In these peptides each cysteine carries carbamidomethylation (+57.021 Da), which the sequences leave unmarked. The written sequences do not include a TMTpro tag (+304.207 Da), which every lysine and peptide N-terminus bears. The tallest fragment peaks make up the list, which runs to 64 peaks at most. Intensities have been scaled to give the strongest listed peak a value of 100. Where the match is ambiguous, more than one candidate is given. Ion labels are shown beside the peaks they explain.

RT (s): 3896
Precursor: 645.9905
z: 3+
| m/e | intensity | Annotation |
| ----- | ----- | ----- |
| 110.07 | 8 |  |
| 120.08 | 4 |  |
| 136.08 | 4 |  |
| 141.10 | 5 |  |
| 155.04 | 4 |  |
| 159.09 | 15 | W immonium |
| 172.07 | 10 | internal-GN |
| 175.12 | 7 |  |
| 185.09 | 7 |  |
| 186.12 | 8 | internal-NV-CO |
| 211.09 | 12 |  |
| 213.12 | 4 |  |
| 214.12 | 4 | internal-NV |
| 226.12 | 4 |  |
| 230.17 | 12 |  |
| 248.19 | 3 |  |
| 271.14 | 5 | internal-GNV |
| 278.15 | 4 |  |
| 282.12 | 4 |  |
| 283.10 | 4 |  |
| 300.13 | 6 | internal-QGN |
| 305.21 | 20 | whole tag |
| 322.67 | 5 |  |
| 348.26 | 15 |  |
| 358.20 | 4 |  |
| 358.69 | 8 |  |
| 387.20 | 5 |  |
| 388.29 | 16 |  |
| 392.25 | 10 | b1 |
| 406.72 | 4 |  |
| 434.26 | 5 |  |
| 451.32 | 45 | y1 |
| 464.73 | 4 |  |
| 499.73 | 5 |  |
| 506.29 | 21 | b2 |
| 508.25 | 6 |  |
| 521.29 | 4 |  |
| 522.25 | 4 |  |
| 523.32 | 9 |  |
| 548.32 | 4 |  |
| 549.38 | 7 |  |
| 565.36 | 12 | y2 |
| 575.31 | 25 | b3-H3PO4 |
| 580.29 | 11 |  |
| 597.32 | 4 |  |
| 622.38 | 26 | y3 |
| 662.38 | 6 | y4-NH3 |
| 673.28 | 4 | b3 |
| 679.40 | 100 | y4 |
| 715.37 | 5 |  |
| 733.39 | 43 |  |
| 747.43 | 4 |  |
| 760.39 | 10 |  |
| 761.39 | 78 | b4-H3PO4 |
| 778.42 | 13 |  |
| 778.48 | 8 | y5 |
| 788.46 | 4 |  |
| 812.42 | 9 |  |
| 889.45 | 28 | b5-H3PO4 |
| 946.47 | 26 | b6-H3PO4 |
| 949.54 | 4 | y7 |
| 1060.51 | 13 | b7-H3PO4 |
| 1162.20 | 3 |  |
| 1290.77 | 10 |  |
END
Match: SNS[+79.9663]WQGNVGGNK
Confidence: 99%
Competing matches: none
Formula: C67[13C]14H129N20[15N]4O28P
Monoisotopic mass: 1934.9497 Da
Precursor error: -0.0 ppm
Share of listed intensity explained: 61%
Bonds covered: 9 of 11
Measured neutral mass: 1934.950 Da

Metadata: Species sampled: Rattus norvegicus. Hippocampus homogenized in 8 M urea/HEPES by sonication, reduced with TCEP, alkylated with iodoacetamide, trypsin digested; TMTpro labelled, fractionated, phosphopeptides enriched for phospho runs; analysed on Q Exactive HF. Recorded for this sample: material: hippocampus; time: young adult (8 weeks old at start); extract: phosphopeptide enrichment; tmt mix: ethanol gavage and water gavage rats; fraction: 3. For digestion, trypsin was used. Spectra were acquired on Q Exactive HF.